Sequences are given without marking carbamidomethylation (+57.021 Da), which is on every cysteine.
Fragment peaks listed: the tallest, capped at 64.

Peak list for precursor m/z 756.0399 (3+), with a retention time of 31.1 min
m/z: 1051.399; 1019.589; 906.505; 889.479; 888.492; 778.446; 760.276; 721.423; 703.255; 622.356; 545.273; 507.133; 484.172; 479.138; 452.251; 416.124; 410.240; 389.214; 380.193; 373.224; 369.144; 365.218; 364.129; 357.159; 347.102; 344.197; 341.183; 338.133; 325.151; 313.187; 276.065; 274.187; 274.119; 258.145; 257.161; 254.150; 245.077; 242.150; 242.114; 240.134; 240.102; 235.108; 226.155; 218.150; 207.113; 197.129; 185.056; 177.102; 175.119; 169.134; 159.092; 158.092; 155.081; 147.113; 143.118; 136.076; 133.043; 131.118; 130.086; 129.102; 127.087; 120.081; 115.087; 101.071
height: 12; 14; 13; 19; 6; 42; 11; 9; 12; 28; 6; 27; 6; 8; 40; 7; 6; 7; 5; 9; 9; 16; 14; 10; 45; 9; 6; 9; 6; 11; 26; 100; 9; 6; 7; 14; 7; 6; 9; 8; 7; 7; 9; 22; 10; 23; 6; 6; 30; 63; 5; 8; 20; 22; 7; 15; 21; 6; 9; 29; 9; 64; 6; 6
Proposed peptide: CDACPVGFSGPVLQGVGISFAK
Probability: 0.99
Modifications: only the fixed ones | Calculated mass: 2265.0922 Da | Precursor error: +2.5 ppm | Bonds covered: 15 of 21 | From protein: Thrombospondin-4 (THBS4, F7E0P3) | Taxon: Equus caballus | Neutral mass: 2265.098 Da | Stretches of unproven order: C1-D2, P5-V6, F8-G10, P11-V12, G17-I18
Assigned peaks: 101.07 is imm Q | 120.08 is imm F | 127.09 is internal GP-CO | 129.10 is y1-H2O | 130.09 is y1-NH3 | 133.04 is a1 | 147.11 is y1 | 155.08 is internal GP | 169.13 is internal PV-CO | 197.13 is internal PV | 207.11 is internal FS-CO | 218.15 is y2 | 235.11 is internal FS | 240.13 is internal GIS-H2O | 242.11 is internal SGP | 242.15 is internal LQ | 254.15 is internal PVG | 258.15 is internal GIS | 276.07 is b2 | 341.18 is internal SGPV | 347.10 is b3 | 357.16 is internal CPV | 365.22 is y3 | 452.25 is y4 | 479.14 is a4 | 507.13 is b4 | 545.27 is internal PVGFSG | 622.36 is y6 | 703.26 is b6 | 721.42 is y7 | 760.28 is b7 | 778.45 is y8 | 888.49 is y9-H2O | 889.48 is y9-NH3 | 906.51 is y9 | 1019.59 is y10 | 1051.40 is b10

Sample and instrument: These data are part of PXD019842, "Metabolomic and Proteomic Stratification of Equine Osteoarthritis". The analysed material came from Equus caballus. Conditions of this sample: material: synovial fluid; extract: ProteoMiner depleted. Digestion of the proteins employed trypsin. The measurements were made on Q Exactive.